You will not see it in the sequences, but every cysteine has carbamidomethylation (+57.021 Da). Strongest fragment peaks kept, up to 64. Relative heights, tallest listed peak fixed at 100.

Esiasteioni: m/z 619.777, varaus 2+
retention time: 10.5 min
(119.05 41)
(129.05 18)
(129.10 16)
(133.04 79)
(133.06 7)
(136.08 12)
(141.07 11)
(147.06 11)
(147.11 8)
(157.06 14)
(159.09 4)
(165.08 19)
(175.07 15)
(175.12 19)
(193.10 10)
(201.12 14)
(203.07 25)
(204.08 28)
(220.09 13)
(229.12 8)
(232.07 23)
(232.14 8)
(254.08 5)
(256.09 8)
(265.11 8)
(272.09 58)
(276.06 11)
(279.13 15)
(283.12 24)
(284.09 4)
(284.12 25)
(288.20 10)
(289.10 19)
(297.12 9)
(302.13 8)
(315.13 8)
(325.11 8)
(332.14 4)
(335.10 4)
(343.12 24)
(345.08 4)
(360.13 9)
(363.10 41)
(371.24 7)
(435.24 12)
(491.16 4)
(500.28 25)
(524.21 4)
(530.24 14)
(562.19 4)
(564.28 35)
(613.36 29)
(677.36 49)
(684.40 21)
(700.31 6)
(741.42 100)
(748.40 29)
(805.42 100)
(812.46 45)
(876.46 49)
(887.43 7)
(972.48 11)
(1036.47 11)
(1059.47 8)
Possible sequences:
- SDCAGAIEM[Oxidation]LR - confident, 99%
Elemental formula: C48H83N15O19S2
Matched intensity: 57%
Bond coverage: 9 of 10
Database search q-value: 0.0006
From protein: Magnesium-transporting ATPase, P-type 1 (DDB_G0268810, Q55EN7)
Position in protein: 604-614
Protein's organism: Dictyostelium discoideum
Neutral mass: 1237.539 Da
Residues whose order the peaks leave open: S1-D2
Assignments: 133.04 = imm. C(cam), 175.07 = a2, 175.12 = y1, 203.07 = b2, 288.20 = y2, 289.10 = int(CAG), 335.10 = a3, 345.08 = b3-18, 360.13 = int(CAGA), 363.10 = b3, 371.24 = y3-64, 435.24 = y3, 491.16 = b5, 500.28 = y4-64, 562.19 = b6, 564.28 = y4, 613.36 = y5-64, 677.36 = y5, 684.40 = y6-64, 741.42 = y7-64, 748.40 = y6, 805.42 = y7, 812.46 = y8-64, 876.46 = y8

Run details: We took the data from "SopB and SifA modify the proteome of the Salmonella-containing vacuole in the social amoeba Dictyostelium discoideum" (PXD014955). Species listed for the study: Dictyostelium discoideum and Salmonella enterica subsp. enterica serovar Typhimurium str. 14028S. Sample conditions: fraction: gel slice 1. The peptides result from digestion with trypsin. Mass spectrometer: Q Exactive. Fragmentation method: HCD.